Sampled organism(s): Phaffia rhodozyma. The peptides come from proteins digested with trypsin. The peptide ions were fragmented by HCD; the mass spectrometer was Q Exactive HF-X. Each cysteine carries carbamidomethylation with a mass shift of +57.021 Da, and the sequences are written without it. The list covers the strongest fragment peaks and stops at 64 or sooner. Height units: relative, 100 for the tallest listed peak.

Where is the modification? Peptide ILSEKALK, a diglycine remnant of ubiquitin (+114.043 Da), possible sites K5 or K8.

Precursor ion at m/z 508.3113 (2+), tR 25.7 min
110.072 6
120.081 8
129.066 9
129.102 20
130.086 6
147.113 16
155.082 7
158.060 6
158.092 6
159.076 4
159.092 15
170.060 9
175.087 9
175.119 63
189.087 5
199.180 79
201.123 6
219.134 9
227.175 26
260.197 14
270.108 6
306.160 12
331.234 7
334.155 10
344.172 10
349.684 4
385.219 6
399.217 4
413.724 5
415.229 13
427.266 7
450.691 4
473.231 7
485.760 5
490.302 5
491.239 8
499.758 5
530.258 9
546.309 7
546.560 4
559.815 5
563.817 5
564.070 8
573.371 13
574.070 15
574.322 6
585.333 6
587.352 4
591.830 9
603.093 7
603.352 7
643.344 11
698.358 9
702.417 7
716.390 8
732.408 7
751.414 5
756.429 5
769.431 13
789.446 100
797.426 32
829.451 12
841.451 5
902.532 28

Localization to K5 is in line with y1 at 147.113, y2 at 260.197 and y3 at 331.234; localization to K8 is not. Modified at K5: ILSEK[+114.0429]ALK.

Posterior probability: 0.99
Annotated peaks: 147.11 = y1 +K, 260.20 = y2 +L, 331.23 = y3 +A, 573.37 = y4 +K[+114.0429], 702.42 = y5 +E, 789.45 = y6 +S, 902.53 = y7 +L, 227.18 = b2 +IL, 756.43 = b6, 129.10 = y1-H2O, 130.09 = y1-NH3, 199.18 = a2, 427.27 = int(K[+114.0429]AL), 530.26 = int(SEK[+114.0429]A)